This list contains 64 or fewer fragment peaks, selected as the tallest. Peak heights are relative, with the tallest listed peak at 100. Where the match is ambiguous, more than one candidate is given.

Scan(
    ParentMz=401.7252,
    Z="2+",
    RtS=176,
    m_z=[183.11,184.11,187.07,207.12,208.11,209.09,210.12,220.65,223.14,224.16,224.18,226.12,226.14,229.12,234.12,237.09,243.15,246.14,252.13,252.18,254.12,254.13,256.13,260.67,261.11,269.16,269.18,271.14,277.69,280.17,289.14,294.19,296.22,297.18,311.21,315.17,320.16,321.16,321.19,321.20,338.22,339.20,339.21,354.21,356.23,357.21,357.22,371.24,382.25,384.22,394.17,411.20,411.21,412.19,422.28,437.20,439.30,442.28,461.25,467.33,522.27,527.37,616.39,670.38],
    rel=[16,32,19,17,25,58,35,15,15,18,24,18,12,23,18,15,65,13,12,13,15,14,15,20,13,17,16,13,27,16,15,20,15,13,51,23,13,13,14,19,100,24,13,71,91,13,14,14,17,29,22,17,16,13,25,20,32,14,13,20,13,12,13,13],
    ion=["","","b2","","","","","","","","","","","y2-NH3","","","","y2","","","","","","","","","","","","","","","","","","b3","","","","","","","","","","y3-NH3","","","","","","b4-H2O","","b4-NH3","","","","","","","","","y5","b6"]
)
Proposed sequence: DAKNKLN - likely

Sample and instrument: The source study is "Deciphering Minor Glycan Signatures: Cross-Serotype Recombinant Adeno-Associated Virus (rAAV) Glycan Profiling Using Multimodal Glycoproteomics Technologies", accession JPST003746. Sample conditions: organism: adeno-associated virus (recombinant vector); strain: AAV serotype 5; material: purified recombinant AAV vector preparation. Cleavage enzyme: Asp-N. The instrument in this experiment was timsTOF fleX MALDI-2.